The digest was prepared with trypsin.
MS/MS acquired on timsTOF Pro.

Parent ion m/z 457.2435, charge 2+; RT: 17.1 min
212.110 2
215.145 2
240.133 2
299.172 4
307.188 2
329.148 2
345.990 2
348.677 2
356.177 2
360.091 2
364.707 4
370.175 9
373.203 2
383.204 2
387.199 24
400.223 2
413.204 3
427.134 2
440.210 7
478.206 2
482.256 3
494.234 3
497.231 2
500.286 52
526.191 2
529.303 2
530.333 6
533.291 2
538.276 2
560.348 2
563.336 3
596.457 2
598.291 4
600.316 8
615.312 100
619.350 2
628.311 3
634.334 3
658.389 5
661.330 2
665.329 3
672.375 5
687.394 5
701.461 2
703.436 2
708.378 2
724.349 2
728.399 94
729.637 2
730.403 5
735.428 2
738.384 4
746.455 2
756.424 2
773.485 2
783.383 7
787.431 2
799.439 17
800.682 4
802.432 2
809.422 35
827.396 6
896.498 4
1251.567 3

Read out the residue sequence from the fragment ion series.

Precursor record: m/z 457.2435 | charge 2+ | neutral mass 912.472 Da.

For the y series, read from the C-terminus and start from water plus a proton (19.018):
y? 387.199: +368.181 = unidentified residues
y? 500.286: +113.087 = L/I
y? 615.312: +115.026 = D
y? 728.399: +113.087 = L/I
y? 799.439: +71.040 = A
How far from the last y ion to MH+? 114.04 = N

The steps fix NALDL[gap 368.181], where a mass stands for residues that they leave open. Read L as L or I.

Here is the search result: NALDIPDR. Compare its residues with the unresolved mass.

- PDR: calculated 368.181, observed 368.181
Its calculated mass is 912.466 Da, and the precursor gives 912.472.

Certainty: very high
What each peak is:
b3: 299.172
y6 2+: 364.707
y3-NH3: 370.175
y3: 387.199
y7 2+: 400.223
y4: 500.286
y5-NH3: 598.291
y5: 615.312
y6: 728.399
y7: 799.439